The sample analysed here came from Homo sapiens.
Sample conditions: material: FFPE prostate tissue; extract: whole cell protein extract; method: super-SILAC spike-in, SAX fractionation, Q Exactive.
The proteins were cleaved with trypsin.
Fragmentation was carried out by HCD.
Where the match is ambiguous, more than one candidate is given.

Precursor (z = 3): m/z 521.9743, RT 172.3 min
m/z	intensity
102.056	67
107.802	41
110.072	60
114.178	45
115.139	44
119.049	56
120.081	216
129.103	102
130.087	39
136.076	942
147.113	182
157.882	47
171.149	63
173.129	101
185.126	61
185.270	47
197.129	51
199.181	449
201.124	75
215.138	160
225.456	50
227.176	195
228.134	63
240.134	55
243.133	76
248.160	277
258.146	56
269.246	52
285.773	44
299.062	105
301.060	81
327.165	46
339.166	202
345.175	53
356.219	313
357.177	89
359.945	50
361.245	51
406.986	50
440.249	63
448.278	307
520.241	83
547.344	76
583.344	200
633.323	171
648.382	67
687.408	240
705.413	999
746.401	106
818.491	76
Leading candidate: LIELNYLGTVSLTK 0.99
Theoretical neutral mass: 1562.8920 Da | Backbone bonds with an ion: 11 of 13 | Protein match: Dehydrogenase/reductase SDR family member 7 (DHRS7, Q9Y394) | Position in protein: 158-171 | Protein's organism: Homo sapiens
Peaks accounted for:
* 102.056 = E immonium
* 129.103 = y1-H2O
* 130.087 = y1-NH3
* 136.076 = Y immonium
* 147.113 = y1
* 173.129 = internal-TV-CO
* 197.129 = internal-LT-H2O
* 199.181 = a2
* 201.124 = internal-TV
* 215.138 = internal-LT
* 227.176 = b2
* 228.134 = internal-LN
* 240.134 = internal-GTV-H2O
* 243.133 = internal-IE
* 248.160 = y2
* 258.146 = internal-GTV
* 339.166 = internal-ELN-H2O
* 345.175 = internal-GTVS
* 356.219 = b3
* 357.177 = internal-ELN
* 361.245 = y3
* 448.278 = y4
* 520.241 = internal-ELNY
* 547.344 = y5
* 583.344 = b5
* 648.382 = y6
* 687.408 = y7-H2O
* 705.413 = y7
* 746.401 = b6
* 818.491 = y8